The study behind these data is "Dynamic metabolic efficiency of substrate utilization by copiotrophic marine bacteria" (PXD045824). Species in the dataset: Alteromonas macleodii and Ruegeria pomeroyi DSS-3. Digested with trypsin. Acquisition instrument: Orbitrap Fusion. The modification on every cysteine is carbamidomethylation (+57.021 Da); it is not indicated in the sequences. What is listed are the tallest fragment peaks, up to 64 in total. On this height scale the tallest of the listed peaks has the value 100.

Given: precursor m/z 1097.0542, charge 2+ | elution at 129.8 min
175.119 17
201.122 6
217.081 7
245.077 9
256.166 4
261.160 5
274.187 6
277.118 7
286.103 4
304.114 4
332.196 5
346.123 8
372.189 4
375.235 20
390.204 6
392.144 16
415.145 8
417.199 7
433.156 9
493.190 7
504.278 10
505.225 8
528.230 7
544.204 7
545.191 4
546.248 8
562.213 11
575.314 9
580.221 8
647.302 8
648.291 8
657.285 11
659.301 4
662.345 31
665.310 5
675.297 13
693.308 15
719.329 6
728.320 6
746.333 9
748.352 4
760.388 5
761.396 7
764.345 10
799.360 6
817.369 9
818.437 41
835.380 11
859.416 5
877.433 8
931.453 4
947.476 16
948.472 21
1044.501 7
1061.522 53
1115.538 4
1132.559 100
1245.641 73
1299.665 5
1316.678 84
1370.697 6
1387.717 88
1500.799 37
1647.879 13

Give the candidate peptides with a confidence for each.
- LSTDEFLAALANEGVSAETVR | 99%

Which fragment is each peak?
y1 +R at 175.119; y2 +V at 274.187; y3 +T at 375.235; y4 +E at 504.278; y5 +A at 575.314; y6 +S at 662.345; y8 +GV at 818.437; y9 +E at 947.476; y10 +N at 1061.522; y11 +A at 1132.559; y12 +L at 1245.641; y13 +A at 1316.678; y14 +A at 1387.717; y15 +L at 1500.799; y16 +F at 1647.879; b2 +LS at 201.122; b4 +TD at 417.199; b6 +EF at 693.308; b8 +LA at 877.433; b9 +A at 948.472; y10-NH3 at 1044.501; y11-NH3 at 1115.538; y13-NH3 at 1299.665; y14-NH3 at 1370.697; b5-H2O at 528.230; b6-H2O at 675.297; b8-H2O at 859.416; a6 at 665.310; int(TD) at 217.081; int(DE) at 245.077; int(LAA) at 256.166; int(FL) at 261.160; int(EF) at 277.118; int(STD-H2O) at 286.103; int(STD) at 304.114; int(FLA) at 332.196; int(TDE) at 346.123; int(EFL-H2O) at 372.189; int(EFL) at 390.204; int(DEF) at 392.144; int(STDE) at 433.156; int(TDEF) at 493.190; int(DEFL) at 505.225

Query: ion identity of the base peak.
For m/z 1132.559, the assignment is y11: the last 11 residues (ANEGVSAETVR), charge 1+.